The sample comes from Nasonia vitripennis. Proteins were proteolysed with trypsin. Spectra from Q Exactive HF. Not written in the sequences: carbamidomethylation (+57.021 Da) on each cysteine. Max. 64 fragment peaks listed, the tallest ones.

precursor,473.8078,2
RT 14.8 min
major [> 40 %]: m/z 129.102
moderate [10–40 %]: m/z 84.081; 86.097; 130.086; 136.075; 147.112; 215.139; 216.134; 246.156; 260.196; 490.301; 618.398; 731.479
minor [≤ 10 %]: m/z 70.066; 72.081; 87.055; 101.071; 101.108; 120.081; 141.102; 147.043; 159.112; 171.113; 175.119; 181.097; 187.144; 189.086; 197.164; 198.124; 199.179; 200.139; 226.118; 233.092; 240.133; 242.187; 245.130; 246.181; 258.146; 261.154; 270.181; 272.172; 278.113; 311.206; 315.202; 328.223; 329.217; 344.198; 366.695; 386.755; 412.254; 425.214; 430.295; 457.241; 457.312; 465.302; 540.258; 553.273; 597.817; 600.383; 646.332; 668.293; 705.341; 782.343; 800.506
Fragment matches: y1 = 147.112, y2 = 246.181, y4 = 490.301, y5 = 618.398, y6 = 731.479, y7²⁺ = 430.295, b2 = 216.134, b3 = 329.217, b4 = 457.312, b7 = 800.506, y1-H2O = 129.102, y1-NH3 = 130.086, b2-H2O = 198.124, b3-H2O = 311.206, internal-PFV = 344.198, imm P = 70.066, imm V = 72.081, imm K-NH3 = 84.081, imm L/I = 86.097, imm K = 101.108, imm F = 120.081
Best candidate: SKIKPFVK [high]
PTMs: none; Formula: C46H79N11O10; Matched intensity: 57%; Cleavages seen: 6 of 7; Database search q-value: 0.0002; Protein match: 60S ribosomal protein L27 (100114558, A0A7M7G4V9); Residues: 66-73; Organism: Nasonia vitripennis; Stretches of unproven order: P5-F6